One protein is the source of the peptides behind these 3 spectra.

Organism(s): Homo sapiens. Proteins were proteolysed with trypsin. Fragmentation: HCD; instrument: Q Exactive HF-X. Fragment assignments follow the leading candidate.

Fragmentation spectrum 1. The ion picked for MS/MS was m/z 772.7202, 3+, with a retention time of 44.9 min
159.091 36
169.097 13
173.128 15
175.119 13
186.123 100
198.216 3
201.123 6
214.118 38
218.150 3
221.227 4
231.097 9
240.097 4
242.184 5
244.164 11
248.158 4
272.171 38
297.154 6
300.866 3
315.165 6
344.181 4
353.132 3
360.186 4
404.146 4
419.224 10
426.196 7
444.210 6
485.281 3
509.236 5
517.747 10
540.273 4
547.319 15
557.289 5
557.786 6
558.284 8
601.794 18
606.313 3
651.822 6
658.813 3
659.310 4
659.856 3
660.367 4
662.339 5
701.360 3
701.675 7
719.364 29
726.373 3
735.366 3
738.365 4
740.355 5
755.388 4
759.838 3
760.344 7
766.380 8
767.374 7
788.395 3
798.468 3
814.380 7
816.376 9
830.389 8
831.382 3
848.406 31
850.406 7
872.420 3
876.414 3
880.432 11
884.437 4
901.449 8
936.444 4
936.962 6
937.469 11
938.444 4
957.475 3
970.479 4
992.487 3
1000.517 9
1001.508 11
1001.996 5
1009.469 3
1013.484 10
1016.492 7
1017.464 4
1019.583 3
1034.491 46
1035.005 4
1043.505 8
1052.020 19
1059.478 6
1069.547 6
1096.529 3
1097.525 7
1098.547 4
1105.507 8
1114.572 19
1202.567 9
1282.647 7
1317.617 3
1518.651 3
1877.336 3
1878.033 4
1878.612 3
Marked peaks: 248.158 y(2), 419.224 y(4), 547.319 y(5), 662.339 y(6), 719.364 y(7), 360.186 y(7) 2+, 848.406 y(8), 1034.491 y(9), 517.747 y(9) 2+, 1105.507 y(10), 1202.567 y(11), 601.794 y(11) 2+, 658.813 y(12) 2+, 1518.651 y(14), 759.838 y(14) 2+, 816.376 y(15) 2+, 880.432 y(16) 2+, 936.962 y(17) 2+, 1001.508 y(18) 2+, 1052.020 y(19) 2+, 701.675 y(19) 3+, 214.118 b(2), 315.165 b(3), 444.210 b(4), 557.289 b(5), 798.468 b(7), 1000.517 b(9), 1114.572 b(10), 557.786 b(10) 2+, 606.313 b(11) 2+, 1282.647 b(12), 1035.005 b(19) 2+, 701.360 y(7)-H2O, 830.389 y(8)-H2O, 831.382 y(8)-NH3, 1016.492 y(9)-H2O, 1017.464 y(9)-NH3, 509.236 y(9)-NH3 2+, 992.487 y(18)-H2O 2+, 1043.505 y(19)-NH3 2+, 297.154 b(3)-H2O, 426.196 b(4)-H2O, 540.273 b(5)-NH3, 1097.525 b(10)-NH3, 726.373 b(13)-NH3 2+, 876.414 b(16)-H2O 2+, 186.123 a(2), 169.097 internal PA, 173.128 internal VT-CO, 201.123 internal VT, 231.097 internal TE, 242.184 internal LK, 344.181 internal TEL, 159.091 immonium W, 558.284 b(10) 2+ M+1, 659.310 y(12) 2+ M+1, 937.469 y(17) 2+ M+1
Suggested sequence: NVTELKLSDNPAWEGDKGNTK, 0.99

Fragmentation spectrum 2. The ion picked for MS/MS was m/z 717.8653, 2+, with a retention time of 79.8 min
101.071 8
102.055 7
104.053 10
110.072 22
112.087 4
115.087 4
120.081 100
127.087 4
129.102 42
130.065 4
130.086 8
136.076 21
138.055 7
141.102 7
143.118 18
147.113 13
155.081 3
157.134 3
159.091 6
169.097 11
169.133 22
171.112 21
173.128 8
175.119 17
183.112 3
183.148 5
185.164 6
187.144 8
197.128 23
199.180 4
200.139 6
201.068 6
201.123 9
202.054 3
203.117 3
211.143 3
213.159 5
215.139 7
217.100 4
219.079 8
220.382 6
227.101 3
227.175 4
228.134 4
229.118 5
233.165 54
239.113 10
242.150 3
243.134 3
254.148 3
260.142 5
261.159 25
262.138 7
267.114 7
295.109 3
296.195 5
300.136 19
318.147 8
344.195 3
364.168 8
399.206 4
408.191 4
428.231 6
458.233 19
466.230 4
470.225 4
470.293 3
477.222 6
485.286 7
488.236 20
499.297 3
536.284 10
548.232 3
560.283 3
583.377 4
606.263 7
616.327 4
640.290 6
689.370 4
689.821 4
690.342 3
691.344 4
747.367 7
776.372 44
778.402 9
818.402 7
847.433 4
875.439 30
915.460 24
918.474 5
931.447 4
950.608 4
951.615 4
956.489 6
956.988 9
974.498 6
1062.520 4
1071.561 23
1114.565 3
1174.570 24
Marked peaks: 175.119 y(1), 477.222 y(4), 606.263 y(5), 776.372 y(7), 875.439 y(8), 974.498 y(9), 1071.561 y(10), 536.284 y(10) 2+, 1174.570 y(11), 261.159 b(2), 364.168 b(3), 560.283 b(5), 956.489 y(9)-H2O, 233.165 a(2), 296.195 internal PVV, 300.136 internal CPV, 399.206 internal CPVV, 102.055 immonium E, 104.053 immonium M, 112.087 immonium R-NH3, 120.081 immonium F
Suggested sequence: FICPVVGLEMNGR, 0.99
Likely interfering peptide: VAM[Oxidation]FLTDSNNIKEVLLFPAMKPEDK, charge 4, m/z 717.37; its peaks: 147.113 y(1), 171.112 b(2), 262.138 y(2), 318.147 b(3), 488.236 y(4), 616.327 y(5), 747.367 y(6), 818.402 y(7), 915.460 y(8), 1062.520 y(9)

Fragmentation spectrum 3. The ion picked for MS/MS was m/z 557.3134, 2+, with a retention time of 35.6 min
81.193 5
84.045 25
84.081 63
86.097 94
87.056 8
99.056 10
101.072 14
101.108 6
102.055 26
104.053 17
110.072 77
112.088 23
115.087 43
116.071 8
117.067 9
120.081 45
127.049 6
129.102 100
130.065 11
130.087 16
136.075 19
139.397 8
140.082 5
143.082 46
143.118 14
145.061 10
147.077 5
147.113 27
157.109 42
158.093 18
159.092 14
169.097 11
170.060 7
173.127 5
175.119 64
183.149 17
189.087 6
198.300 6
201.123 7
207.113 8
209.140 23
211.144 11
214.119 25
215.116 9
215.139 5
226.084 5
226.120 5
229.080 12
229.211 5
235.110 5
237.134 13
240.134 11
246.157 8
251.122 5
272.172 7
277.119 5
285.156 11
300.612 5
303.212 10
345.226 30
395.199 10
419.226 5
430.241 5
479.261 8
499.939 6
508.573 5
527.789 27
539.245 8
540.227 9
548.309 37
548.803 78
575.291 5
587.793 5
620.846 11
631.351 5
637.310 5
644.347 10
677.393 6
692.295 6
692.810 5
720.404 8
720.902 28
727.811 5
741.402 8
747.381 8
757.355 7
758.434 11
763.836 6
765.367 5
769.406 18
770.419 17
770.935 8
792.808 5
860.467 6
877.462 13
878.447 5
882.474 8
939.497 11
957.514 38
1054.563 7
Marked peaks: 175.119 y(1), 345.226 y(3), 747.381 y(7), 860.467 y(8), 957.514 y(9), 479.261 y(9) 2+, 769.406 b(7), 882.474 b(8), 939.497 b(9), 157.109 y(1)-H2O, 158.093 y(1)-NH3, 215.116 y(2)-NH3, 237.134 b(2)-NH3, 741.402 a(7), 548.309 parent-H2O 2+, 548.803 parent-NH3 2+, 84.045 immonium E-H2O, 86.097 immonium L/I, 102.055 immonium E, 112.088 immonium R-NH3
Suggested sequence: RPIVACELGR, 0.99

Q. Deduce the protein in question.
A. Replication termination factor 2 (RTF2, Q9BY42).

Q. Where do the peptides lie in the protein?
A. RPIVACELGR (46-55), NVTELKLSDNPAWEGDKGNTK (87-107), FICPVVGLEMNGR (119-131).

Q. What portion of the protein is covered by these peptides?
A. Coverage = 44/306 residues = 14%.